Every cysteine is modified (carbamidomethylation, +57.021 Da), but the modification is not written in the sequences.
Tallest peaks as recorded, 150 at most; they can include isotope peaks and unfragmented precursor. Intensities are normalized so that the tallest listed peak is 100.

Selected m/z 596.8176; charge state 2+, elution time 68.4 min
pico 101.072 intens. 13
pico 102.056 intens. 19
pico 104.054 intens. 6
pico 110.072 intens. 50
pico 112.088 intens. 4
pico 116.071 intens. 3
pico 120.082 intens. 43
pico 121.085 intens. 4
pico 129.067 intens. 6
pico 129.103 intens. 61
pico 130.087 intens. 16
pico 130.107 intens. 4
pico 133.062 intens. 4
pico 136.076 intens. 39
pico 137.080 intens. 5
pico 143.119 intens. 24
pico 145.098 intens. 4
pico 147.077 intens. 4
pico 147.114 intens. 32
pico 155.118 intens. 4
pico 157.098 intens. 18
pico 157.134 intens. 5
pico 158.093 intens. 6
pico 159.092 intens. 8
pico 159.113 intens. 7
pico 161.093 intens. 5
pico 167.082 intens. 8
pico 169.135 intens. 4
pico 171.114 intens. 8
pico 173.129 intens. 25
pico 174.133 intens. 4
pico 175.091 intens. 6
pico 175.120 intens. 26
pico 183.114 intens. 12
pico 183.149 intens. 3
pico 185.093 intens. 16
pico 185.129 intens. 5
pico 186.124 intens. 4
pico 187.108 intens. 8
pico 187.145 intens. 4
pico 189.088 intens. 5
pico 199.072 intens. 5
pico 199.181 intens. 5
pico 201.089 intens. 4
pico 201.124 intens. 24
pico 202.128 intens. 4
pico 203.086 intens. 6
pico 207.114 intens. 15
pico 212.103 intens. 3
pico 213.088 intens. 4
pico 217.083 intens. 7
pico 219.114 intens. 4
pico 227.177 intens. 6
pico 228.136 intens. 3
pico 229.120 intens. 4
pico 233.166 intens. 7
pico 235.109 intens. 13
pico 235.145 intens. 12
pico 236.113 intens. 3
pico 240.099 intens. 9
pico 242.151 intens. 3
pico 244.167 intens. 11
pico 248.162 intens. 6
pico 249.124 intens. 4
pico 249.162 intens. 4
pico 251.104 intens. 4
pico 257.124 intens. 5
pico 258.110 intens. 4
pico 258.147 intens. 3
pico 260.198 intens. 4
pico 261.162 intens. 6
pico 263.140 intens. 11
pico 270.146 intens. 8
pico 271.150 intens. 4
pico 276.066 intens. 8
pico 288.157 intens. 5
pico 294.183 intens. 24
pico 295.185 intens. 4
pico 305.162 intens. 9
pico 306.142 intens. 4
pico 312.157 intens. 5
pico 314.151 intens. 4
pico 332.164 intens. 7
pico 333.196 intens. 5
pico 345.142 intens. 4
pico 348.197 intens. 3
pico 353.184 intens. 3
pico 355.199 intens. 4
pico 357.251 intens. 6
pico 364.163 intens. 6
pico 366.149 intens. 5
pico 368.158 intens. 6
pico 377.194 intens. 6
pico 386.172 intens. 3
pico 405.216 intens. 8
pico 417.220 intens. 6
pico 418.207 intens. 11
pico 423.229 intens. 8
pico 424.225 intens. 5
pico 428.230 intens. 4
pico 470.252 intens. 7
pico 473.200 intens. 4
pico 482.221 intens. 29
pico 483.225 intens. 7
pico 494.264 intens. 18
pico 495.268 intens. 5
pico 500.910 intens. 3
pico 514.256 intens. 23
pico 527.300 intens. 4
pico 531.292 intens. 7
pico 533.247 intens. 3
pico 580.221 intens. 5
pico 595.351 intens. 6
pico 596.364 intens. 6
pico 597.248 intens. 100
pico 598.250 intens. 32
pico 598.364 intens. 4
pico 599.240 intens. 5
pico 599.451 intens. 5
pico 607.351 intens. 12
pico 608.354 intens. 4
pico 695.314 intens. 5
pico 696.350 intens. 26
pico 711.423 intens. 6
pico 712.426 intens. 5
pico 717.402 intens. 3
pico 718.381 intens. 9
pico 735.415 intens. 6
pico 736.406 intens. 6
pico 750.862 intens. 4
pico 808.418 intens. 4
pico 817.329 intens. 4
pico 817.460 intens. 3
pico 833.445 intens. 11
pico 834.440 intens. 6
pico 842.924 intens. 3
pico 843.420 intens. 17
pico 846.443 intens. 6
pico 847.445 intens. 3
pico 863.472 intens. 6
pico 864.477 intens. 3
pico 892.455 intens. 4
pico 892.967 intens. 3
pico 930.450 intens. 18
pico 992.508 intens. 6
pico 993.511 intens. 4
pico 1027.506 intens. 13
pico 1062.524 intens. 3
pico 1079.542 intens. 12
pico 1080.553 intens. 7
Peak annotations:
y(1) 147.114
y(2) 294.183
y(3) 423.229
y(4) 494.264
y(5) 607.351
y(6) 735.415
y(7) 863.472
y(8) 992.508
y(9) 1079.542
b(2) 201.124
y(1)-18 129.103
y(1)-17 130.087
y(3)-18 405.216
y(6)-18 717.402
y(6)-17 718.381
y(7)-17 846.443
y(9)-17 1062.524
b(2)-18 183.114
b(3)-18 312.157
a(2) 173.129
internal SEQ 345.142
internal EQQ-18 368.158
internal EQQ 386.172
internal SEQQ 473.200
imm(Q) 101.072
imm(E) 102.056
imm(F) 120.082
imm(F)+i 121.085
y(1)-18+i 130.107
a(2)+i 174.133
b(2)+i 202.128
y(2)+i 295.185
y(4)+i 495.268
y(5)+i 608.354
y(7)-17+i 847.445
y(7)+i 864.477
y(8)+i 993.511
y(9)+i 1080.553
Putative peptide: LSEQQIAEFK
Estimated probability: 99%
PTMs: none
Molecular formula: C53H85N13O18
Error: +5.9 ppm
Share of listed intensity explained: 31%
Backbone bonds with an ion: 9 of 9
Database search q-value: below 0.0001
Protein: Calmodulin (CMD1, P23286)
Location: 5-14

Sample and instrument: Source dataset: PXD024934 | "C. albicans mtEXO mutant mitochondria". The sample was taken from Candida albicans. Experimental condition: material: isolated mitochondria; extract: FASP trypsin digest. Protein digestion was performed with trypsin. The spectra come from LTQ Orbitrap Elite, and fragmentation was by HCD.